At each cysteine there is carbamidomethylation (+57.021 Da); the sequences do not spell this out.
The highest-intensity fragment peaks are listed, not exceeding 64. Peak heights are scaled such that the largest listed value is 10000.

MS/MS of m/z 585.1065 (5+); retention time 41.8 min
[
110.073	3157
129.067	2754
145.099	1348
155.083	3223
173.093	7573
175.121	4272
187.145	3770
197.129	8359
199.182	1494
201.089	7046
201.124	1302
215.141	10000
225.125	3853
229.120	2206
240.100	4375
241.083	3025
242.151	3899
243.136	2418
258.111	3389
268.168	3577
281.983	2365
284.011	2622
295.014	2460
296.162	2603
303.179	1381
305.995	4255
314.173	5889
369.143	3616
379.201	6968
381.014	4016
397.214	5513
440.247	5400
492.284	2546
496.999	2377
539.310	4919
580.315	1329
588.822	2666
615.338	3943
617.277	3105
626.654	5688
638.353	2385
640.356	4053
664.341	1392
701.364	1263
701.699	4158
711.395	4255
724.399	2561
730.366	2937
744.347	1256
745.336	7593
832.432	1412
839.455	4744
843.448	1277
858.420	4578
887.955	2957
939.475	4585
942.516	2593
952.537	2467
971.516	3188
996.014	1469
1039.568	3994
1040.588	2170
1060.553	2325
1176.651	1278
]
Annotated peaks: 110.073 -> imm. H, 175.121 -> y1, 215.141 -> a2, 225.125 -> b2-H2O, 243.136 -> b2, 296.162 -> b3-H2O, 303.179 -> y2, 314.173 -> b3, 397.214 -> b4-H2O, 539.310 -> y4, 580.315 -> y10-NH3 2+, 588.822 -> y10 2+, 638.353 -> y11 2+, 640.356 -> y5, 711.395 -> y6, 724.399 -> y13 2+, 832.432 -> y15 2+, 839.455 -> y7, 939.475 -> y17-H2O 2+, 952.537 -> y8, 996.014 -> y18-H2O 2+, 1039.568 -> y9, 1060.553 -> y19-NH3 2+
Top hit: EIATLQEQLMTSEATVHSLQATVHQR
Estimated confidence: 99%
Modified residues: none; Chemical formula: C123H205N37O43S; Calculated mass: 2920.4713 Da; Source protein: Vimentin-type intermediate filament-associated coiled-coil protein (VMAC, Q2NL98); Taxon: Homo sapiens

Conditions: The biological material was derived from Homo sapiens. For digestion, trypsin was used. Acquired with HCD fragmentation.